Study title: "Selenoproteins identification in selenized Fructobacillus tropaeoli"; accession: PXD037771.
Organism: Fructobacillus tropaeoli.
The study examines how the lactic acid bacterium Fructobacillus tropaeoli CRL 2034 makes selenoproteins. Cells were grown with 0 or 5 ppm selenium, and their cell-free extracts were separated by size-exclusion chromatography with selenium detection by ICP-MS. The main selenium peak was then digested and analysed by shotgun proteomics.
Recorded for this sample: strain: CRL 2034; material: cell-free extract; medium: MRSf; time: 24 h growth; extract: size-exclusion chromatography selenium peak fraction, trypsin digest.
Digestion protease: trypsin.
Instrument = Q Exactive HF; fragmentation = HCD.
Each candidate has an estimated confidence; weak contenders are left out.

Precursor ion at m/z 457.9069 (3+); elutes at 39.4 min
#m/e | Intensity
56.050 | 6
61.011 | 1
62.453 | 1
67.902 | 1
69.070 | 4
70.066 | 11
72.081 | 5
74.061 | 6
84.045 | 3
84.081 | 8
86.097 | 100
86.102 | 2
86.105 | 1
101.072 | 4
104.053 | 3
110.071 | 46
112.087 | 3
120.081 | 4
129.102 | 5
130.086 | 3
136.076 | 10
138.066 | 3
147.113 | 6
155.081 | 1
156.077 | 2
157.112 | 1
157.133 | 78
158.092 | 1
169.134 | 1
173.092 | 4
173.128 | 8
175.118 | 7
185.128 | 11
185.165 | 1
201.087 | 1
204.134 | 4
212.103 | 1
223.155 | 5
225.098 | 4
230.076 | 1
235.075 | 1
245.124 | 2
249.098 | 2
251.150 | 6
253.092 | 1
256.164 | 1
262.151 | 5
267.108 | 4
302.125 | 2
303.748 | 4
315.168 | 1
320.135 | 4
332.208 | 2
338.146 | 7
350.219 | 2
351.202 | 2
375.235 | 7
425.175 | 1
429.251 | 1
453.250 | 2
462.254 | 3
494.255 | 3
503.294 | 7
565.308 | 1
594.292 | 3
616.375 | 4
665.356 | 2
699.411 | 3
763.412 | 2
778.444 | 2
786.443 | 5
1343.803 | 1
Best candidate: AIAEHSM[+15.9949]IQLSR
Assignment confidence: 98%
Modifications: oxidation on M7; Elemental formula: C57H98N18O19S; Theoretical neutral mass: 1370.6976 Da; Share of listed intensity explained: 72%; Bonds covered: 9 of 11; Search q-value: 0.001; Species: Fructobacillus tropaeoli; Measured neutral mass: 1370.699 Da; Peptide ends: one end was not made by the enzyme; Order taken from the database: A1-I2, H5-S6
Matched peaks: y1 at 175.118; y2 at 262.151; y3 at 375.235; y4 at 503.294; y5 at 616.375; y6 at 763.412; y8++ at 494.255; y10++ at 594.292; b2 at 185.128; b3 at 256.164; y1-NH3 at 158.092; y2-NH3 at 245.124; y6-CH4SO at 699.411; y7-CH4SO at 786.443; y8-CH4SO++ at 462.254; a2 at 157.133; int AE-CO at 173.092; int AE at 201.087; int HS at 225.098; int SM[+15.9949] at 235.075; int EH-H2O at 249.098; int EH at 267.108; int AEH-H2O at 320.135; int AEH at 338.146; int AEHS at 425.175; E-H2O immonium at 84.045; L/I immonium at 86.097; Q immonium at 101.072; M immonium at 104.053; H immonium at 110.071; R-NH3 immonium at 112.087